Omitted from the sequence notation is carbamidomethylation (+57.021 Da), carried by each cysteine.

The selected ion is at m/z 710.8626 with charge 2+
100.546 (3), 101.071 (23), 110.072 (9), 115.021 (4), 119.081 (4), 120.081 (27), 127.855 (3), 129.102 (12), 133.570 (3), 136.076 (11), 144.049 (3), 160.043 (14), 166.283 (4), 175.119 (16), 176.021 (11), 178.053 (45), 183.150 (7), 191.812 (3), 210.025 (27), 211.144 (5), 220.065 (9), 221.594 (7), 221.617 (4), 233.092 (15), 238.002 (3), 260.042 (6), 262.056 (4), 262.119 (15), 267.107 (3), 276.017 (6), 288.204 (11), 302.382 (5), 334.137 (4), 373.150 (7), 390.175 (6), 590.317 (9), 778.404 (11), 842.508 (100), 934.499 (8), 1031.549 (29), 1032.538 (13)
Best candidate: FNQPGVTSSTLNR
Posterior probability: 99%
Precursor error: +0.0 ppm | Bond coverage: 5 of 12 | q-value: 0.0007 | Precursor neutral mass: 1419.711 Da | Residues the ladder does not order: F1-N2, G5-V6, T7-N12
Explained peaks: 1031.55 [y10] | 120.08 [F immonium] | 101.07 [Q immonium] | 175.12 [y1] | 262.12 [b2] | 778.40 [y7] | 934.50 [y9] | 373.15 [b3-NH3] | 390.18 [b3]

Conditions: Protein digestion was performed with trypsin. Spectra from Orbitrap Fusion. The software merged each recognised isotope cluster into one peak at charge 1.